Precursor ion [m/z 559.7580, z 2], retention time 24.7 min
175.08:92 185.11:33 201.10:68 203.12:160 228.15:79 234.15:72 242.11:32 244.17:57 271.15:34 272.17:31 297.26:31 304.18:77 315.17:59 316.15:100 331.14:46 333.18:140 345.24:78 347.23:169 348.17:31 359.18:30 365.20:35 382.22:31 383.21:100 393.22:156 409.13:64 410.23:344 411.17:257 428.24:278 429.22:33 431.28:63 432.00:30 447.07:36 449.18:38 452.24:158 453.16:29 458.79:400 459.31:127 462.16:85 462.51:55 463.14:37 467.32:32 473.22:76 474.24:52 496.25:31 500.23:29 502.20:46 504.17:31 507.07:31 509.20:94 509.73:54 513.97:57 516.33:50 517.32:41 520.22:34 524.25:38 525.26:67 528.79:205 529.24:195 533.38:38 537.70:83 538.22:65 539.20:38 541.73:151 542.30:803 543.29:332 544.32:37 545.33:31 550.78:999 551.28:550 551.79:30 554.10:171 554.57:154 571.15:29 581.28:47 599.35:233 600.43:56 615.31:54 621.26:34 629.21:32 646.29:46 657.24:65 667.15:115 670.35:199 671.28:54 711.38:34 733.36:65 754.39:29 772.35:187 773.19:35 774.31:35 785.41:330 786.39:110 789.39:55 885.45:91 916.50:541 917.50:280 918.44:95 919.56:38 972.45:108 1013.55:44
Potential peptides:
- TTMDAHDLSK	secure, 99%
Molecular formula: C45H75N13O18S
Calculated monoisotopic mass: 1117.5074 Da
Bond coverage: 9 of 9
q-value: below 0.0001
Species: Prymnesium parvum
Measured neutral mass: 1117.501 Da
Residues whose order the peaks leave open: none
Ions assigned: a2+ 175.08 | b2-H2O+ 185.11 | b2+ 203.12 | y2+ 234.15 | b3-H2O+ 316.15 | y3+ 347.23 | y7++ 393.22 | b4-H2O+ 431.28 | b4+ 449.18 | y8++ 458.79 | y4+ 462.16 | b5-H2O+ 502.20 | y9++ 509.20 | b5+ 520.22 | p-H2O++ 550.78 | y5+ 599.35 | y5+ iso1 600.43 | b6+ 657.24 | y6+ 670.35 | y6+ iso1 671.28 | b7-H2O+ 754.39 | b7+ 772.35 | b7+ iso1 773.19 | y7+ 785.41 | y7+ iso1 786.39 | b8+ 885.45 | y8+ 916.50 | y8+ iso1 917.50 | b9+ 972.45

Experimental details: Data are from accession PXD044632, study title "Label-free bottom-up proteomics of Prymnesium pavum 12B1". organism=Prymnesium parvum. Bottom-up label-free proteomics of the haptophyte alga Prymnesium parvum strain 12B1, aimed at finding tryptic peptides that confirm expression of the putative giant PKZILLA polyketide synthase proteins. One cell pellet was digested and injected three times as technical replicates. Sample details: strain: 12B1; material: lyophilized cell pellet; extract: tryptic peptides (urea/SDS lysate). Proteolysis was carried out with trypsin. Spectra from Orbitrap Fusion, fragmentation method CID. Fragment m/z values are accurate only to about 0.5.